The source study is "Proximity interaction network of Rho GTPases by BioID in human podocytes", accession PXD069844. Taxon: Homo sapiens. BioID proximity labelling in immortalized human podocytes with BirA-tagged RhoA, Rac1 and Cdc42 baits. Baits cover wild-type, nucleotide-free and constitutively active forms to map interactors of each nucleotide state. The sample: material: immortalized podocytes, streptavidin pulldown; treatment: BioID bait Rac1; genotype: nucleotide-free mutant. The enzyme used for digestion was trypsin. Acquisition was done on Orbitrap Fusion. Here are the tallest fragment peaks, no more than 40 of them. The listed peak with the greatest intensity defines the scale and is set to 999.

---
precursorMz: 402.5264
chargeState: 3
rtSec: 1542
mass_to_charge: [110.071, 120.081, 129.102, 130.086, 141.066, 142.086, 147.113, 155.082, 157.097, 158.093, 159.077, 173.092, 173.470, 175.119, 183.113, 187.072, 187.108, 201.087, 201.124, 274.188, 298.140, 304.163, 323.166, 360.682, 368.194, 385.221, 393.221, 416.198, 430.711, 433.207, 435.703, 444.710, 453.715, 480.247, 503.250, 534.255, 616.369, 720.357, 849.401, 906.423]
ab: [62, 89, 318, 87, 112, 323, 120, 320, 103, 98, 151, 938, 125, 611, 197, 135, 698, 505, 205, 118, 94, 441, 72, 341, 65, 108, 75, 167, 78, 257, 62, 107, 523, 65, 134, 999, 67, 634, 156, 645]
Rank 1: AEVGEK[Carboxymethyl]TEER
Est. probability: 75%
Runners-up: something else (prob. 25%)
Peak annotations:
534.255  y4
173.092  a2
906.423  y7
720.357  y5
175.119  y1
453.715  y7^2
201.087  b2
304.163  y2
360.682  y5^2
129.102  int(VG-CO)
433.207  y3
416.198  y6-H2O^2
849.401  y6
159.077  int(GE-CO)
187.072  int(GE)
503.250  y8^2
444.710  y7-H2O^2
157.097  int(VG)
158.093  y1-NH3